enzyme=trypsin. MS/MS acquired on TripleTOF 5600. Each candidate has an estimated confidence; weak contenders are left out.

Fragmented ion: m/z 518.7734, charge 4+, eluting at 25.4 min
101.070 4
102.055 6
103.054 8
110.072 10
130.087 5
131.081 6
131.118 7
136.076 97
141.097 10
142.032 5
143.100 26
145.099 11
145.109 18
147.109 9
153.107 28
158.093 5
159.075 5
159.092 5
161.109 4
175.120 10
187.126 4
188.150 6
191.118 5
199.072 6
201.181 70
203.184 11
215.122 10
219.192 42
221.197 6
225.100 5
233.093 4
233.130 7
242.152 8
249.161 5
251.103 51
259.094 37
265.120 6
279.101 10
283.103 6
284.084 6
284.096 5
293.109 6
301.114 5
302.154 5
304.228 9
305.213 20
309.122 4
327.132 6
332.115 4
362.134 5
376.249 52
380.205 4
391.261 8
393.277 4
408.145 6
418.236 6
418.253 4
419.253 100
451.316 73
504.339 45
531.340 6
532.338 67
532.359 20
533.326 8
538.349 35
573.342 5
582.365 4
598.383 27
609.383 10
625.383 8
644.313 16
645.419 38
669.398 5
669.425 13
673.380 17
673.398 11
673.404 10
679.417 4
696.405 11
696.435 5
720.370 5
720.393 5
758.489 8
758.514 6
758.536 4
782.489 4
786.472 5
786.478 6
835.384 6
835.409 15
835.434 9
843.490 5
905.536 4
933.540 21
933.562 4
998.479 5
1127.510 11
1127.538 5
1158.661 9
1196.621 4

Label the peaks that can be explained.
immonium Q (101.070) | immonium E (102.055) | immonium Y (136.076) | tag ion (305.213) | b1 (376.249) | y1 (451.316) | y2 (598.383) | y3 (669.425) | b4 (720.393) | b5 (835.409) | b6 (998.479) | b7 (1127.510)

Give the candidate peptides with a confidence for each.
1) [iTRAQ8plex]-AQSEN[Deamidated]YEYLAFK[iTRAQ8plex] (high, 95%)

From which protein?
Iso-Ara h3 (Q0GM57), residues 440 to 451 (not unique: other genes encoding it, 2).